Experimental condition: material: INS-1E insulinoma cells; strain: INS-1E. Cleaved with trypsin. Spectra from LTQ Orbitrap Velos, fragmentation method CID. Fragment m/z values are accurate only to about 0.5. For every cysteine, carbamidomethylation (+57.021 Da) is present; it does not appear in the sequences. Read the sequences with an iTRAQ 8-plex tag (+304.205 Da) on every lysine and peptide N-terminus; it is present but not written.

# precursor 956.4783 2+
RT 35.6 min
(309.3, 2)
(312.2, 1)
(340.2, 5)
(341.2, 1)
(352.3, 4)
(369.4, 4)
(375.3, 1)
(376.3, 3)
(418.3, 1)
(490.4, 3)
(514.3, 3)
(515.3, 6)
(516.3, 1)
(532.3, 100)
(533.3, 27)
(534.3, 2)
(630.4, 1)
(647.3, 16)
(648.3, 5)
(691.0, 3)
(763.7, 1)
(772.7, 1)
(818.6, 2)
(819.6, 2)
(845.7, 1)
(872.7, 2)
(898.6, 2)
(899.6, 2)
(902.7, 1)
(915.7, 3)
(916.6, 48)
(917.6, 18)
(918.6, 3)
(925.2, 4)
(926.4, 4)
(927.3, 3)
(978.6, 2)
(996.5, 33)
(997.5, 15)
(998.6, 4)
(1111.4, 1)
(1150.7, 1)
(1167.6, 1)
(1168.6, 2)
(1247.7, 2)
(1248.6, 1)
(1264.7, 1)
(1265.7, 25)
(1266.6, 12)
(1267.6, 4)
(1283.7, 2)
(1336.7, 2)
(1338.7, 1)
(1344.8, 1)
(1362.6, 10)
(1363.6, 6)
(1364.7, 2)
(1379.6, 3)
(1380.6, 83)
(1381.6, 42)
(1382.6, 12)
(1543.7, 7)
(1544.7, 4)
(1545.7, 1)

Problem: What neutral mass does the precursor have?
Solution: 1910.942 Da, found by subtracting 1.00728 from the m/z and multiplying the difference by 2.

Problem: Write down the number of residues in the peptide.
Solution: A total of 14 residues.

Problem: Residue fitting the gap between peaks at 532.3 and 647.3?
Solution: They sit 115.0 apart, and that matches aspartate (D) (residue mass 115.0).

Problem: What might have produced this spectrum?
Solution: ARPATDSFDDYPPR (99%)

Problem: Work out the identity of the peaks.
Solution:
532.3  y4
1380.6  y12
916.6  b6
1381.6  y12+i
996.5  y8
533.3  y4+i
1265.7  b9
917.6  b6+i
647.3  y5
997.5  y8+i
1266.6  b9+i
1362.6  y12-H2O or b10-H2O
1543.7  b11
648.3  y5+i
1544.7  b11+i
369.4  y3
352.3  y3-NH3
376.3  b1
899.6  b6-NH3
898.6  b6-H2O
1283.7  y11
1247.7  b9-H2O

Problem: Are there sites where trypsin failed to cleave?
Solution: No site was missed.